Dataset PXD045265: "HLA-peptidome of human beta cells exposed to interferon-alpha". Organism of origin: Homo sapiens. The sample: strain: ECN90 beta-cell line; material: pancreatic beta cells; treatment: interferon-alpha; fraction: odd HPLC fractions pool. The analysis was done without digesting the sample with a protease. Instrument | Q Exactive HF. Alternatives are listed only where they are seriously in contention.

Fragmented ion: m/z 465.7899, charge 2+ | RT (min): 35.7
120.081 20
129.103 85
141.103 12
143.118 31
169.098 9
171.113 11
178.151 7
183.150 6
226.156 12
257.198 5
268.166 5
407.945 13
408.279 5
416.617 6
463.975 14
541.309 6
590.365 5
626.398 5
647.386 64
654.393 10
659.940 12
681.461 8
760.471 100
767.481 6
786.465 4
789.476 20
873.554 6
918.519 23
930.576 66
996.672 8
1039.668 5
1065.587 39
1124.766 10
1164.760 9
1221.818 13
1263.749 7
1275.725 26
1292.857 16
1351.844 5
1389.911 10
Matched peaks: y5 at 590.365; y6 +G at 647.386; y7 +L at 760.471; y8 +L at 873.554; b2 +GL at 171.113; y1-H2O at 129.103; a2 at 143.118; p at 930.576
Peptide matches: {"GLLGSRLSK": "85%", "GILSLSGRK": "10%"}
Elemental formula: C40H75N13O12
Error: -0.6 ppm
Matched intensity: 51%
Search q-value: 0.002
Protein: Calmodulin-regulated spectrin-associated protein 3 (CAMSAP3, Q9P1Y5)
Location: 1035-1043
Organism: Homo sapiens
Measured neutral mass: 929.565 Da
Order not fixed by the main ion series: S5-K9